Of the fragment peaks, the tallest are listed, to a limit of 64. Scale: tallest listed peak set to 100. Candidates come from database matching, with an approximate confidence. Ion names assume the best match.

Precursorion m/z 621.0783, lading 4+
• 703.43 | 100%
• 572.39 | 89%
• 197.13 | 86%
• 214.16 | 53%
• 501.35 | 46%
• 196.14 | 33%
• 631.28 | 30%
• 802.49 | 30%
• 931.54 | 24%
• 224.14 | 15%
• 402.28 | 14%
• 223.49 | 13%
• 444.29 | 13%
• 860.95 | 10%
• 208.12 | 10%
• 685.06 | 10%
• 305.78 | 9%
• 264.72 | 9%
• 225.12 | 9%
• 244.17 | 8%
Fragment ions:
402.28 y3 +VRK
501.35 y4 +V
572.39 y5 +A
703.43 y6 +M
802.49 y7 +V
931.54 y8 +E
224.14 b2-18
225.12 b2-17
631.28 b5-18
214.16 a2
Interpretation: QIEYDIKHGVTHEEVMAVVRK
P(correct): 90%
Could also be: -
Modifications: none | Elemental formula: C109H177N31O33S | Calculated mass: 2480.2846 Da | Precursor error: -0.2 ppm | Intensity explained: 67% | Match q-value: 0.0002 | Taxon: Nitrososphaera viennensis | Neutral mass: 2480.284 Da | Order not shown by the fragments: Q1-E13, V19-K21

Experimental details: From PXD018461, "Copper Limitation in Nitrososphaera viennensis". The sample analysed here came from Nitrososphaera viennensis EN76. Biomass filtered, bead-beating lysis, TRIzol protein extraction, methanol/acetone wash, in-solution Lys-C/trypsin digestion, desalting; 0.5 µg peptides on EASY-Spray C18, label-free DDA HCD on Q Exactive Plus. Conditions of this sample: strain: EN76; material: cells; treatment: copper limitation (TETA chelator); time: 13 days; extract: TRIzol protein extract. Proteolytic enzyme: trypsin. Acquisition instrument: Q Exactive Plus. Peaks come from MaxQuant's processed lists, in which most multiply charged fragments are given as 1+.